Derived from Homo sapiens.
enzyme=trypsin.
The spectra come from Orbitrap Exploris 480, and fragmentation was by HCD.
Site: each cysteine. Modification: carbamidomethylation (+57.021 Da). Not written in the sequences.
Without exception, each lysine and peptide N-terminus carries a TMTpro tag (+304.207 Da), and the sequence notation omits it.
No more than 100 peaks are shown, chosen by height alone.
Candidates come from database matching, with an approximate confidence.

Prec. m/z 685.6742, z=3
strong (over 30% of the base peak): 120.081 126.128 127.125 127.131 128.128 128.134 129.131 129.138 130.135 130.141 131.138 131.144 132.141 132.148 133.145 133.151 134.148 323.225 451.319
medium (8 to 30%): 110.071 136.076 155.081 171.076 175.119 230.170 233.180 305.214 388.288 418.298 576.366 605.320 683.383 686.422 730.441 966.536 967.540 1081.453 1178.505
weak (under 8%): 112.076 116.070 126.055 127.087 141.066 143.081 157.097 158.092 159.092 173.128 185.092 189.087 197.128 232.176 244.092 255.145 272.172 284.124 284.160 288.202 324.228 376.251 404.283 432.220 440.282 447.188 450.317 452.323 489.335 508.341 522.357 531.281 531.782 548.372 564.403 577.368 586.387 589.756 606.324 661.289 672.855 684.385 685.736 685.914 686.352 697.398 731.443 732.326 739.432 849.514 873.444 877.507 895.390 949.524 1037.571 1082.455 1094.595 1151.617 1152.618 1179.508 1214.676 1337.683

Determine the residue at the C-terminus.
R (arginine).

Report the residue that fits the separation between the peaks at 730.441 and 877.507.
Between the peaks lies a gap of 147.066, matching phenylalanine (F), for which the residue mass is 147.068.

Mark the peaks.
| m/z | ion |
|---|---|
| 175.119 | y1 |
| 432.220 | y3 |
| 661.289 | y5 |
| 732.326 | y6 |
| 895.390 | y7 |
| 1081.453 | y9 |
| 1178.505 | y10 |
| 589.756 | y10²⁺ |
| 418.298 | b1 |
| 489.335 | b2 |
| 576.366 | b3 |
| 730.441 | b5 |
| 877.507 | b6 |
| 158.092 | y1-NH3 |
| 548.372 | a3 |
| 849.514 | a6 |
| 284.124 | internal-PGE |
| 447.188 | internal-PGEY |
| 120.081 | immonium F |
| 136.076 | immonium Y |
| 305.214 | intact tag |
| 126.128 | tag reporter |
| 127.125 | tag reporter |
| 127.131 | tag reporter |
| 128.128 | tag reporter |
| 128.134 | tag reporter |
| 129.131 | tag reporter |
| 129.138 | tag reporter |
| 130.135 | tag reporter |
| 130.141 | tag reporter |
| 131.138 | tag reporter |
| 131.144 | tag reporter |
| 132.141 | tag reporter |
| 132.148 | tag reporter |
| 133.145 | tag reporter |
| 133.151 | tag reporter |
| 134.148 | tag reporter |
| 577.368 | b3 M+1 |
| 731.443 | b5 M+1 |
| 1082.455 | y9 M+1 |
| 1179.508 | y10 M+1 |

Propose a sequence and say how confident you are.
{"LASPGFPGEYANDQER": "confident"}

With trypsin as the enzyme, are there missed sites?
No missed sites.

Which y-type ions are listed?
y1, y3, y5, y6, y7, y9 and y10.

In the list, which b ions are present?
b1, b2, b3, b5 and b6.

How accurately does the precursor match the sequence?
Since the calculated m/z is 685.6749, the error works out to -1.1 ppm.